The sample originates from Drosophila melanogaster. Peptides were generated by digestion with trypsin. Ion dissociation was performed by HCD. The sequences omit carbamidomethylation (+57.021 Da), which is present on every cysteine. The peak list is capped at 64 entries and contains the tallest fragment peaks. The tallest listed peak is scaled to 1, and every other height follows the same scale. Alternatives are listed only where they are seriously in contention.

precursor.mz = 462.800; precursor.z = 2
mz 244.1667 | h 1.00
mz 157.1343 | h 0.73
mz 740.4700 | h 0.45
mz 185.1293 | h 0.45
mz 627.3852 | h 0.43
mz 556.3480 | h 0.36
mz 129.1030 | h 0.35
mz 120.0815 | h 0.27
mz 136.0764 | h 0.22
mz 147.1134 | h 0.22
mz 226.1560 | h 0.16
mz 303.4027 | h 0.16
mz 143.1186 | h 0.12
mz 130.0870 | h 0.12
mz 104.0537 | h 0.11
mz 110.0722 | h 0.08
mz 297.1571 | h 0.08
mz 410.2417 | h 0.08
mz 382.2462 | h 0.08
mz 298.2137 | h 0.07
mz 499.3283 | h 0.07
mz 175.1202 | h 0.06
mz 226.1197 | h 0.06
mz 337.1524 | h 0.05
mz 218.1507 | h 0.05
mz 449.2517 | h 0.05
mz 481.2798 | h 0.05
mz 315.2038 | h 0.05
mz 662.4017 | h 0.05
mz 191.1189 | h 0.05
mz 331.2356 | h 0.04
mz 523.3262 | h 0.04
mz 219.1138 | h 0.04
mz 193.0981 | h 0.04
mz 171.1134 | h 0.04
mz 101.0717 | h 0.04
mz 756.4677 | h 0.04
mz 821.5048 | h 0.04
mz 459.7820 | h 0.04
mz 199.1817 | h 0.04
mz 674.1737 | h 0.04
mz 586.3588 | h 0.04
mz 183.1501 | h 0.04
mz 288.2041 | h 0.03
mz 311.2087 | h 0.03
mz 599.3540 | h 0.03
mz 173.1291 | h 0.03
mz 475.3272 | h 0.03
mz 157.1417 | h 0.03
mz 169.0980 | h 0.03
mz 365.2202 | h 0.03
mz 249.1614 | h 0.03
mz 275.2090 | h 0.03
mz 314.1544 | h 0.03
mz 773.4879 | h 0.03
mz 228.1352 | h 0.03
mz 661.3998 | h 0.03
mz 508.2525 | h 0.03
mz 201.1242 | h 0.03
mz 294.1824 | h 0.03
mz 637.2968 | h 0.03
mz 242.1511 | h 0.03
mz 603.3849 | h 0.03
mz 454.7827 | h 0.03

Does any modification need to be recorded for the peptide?
Modifications to report: none.

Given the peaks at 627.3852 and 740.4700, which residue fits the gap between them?
Observed difference: 113.0848. Matching residue: leucine or isoleucine (L/I). Residue mass: 113.0841.

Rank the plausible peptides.
AILAGPALAK
Estimated confidence: 99%

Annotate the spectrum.
147.1134 y1 | 218.1507 y2 | 331.2356 y3 | 499.3283 y5 | 556.3480 y6 | 627.3852 y7 | 740.4700 y8 | 185.1293 b2 | 298.2137 b3 | 523.3262 b6 | 129.1030 y1-H2O | 130.0870 y1-NH3 | 201.1242 y2-NH3 | 157.1343 a2 | 169.0980 internal PA | 226.1197 internal AGP | 242.1511 internal LAG | 297.1571 internal AGPA